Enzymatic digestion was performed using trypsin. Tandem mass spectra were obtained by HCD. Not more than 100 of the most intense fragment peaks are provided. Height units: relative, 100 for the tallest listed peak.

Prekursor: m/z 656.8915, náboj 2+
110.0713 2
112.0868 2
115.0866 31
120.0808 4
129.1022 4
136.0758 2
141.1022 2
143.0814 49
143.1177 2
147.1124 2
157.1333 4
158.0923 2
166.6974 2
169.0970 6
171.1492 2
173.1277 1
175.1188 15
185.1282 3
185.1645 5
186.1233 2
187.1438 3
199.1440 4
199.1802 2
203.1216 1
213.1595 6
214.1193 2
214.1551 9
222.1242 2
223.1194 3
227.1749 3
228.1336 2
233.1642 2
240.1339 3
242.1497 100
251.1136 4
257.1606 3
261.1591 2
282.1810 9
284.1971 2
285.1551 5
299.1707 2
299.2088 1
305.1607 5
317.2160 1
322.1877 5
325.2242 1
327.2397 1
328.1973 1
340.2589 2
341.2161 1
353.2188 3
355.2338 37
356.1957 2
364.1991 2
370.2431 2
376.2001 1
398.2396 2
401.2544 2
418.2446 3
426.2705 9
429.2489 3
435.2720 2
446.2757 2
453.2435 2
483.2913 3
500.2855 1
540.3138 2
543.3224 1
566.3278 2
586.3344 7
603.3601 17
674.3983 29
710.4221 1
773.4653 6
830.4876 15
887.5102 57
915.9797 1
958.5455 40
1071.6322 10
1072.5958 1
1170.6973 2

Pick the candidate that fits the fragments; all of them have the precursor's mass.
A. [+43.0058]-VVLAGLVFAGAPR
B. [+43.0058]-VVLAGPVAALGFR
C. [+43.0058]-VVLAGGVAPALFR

Option C, [+43.0058]-VVLAGGVAPALFR. b and y ions with a match: 11 for A, 12 for B and 18 for C.

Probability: 0.99
Fragment assignments: 112.0868 is imm. R-NH3 | 115.0866 is a1 | 120.0808 is imm. F | 141.1022 is AP-CO internal | 143.0814 is b1 | 157.1333 is LA-CO internal | 158.0923 is y1-NH3 | 169.0970 is AP internal | 175.1188 is y1 | 185.1282 is LA internal | 185.1645 is VL-CO internal | 213.1595 is VL internal | 214.1193 is GGV internal | 214.1551 is a2 | 228.1336 is GVA internal | 233.1642 is LF-CO internal | 240.1339 is APA internal | 242.1497 is b2 | 261.1591 is LF internal | 282.1810 is PAL internal | 284.1971 is VLA internal | 285.1551 is AGGV internal | 299.1707 is LAGG internal | 305.1607 is y2-NH3 | 322.1877 is y2 | 327.2397 is a3 | 341.2161 is VLAG internal | 353.2188 is APAL internal | 355.2338 is b3 | 418.2446 is y3-NH3 | 426.2705 is b4 | 429.2489 is PALF internal | 435.2720 is y3 | 483.2913 is b5 | 540.3138 is b6 | 586.3344 is y5-NH3 | 603.3601 is y5 | 674.3983 is y6 | 710.4221 is b8 | 773.4653 is y7 | 830.4876 is y8 | 887.5102 is y9 | 958.5455 is y10 | 1071.6322 is y11 | 1170.6973 is y12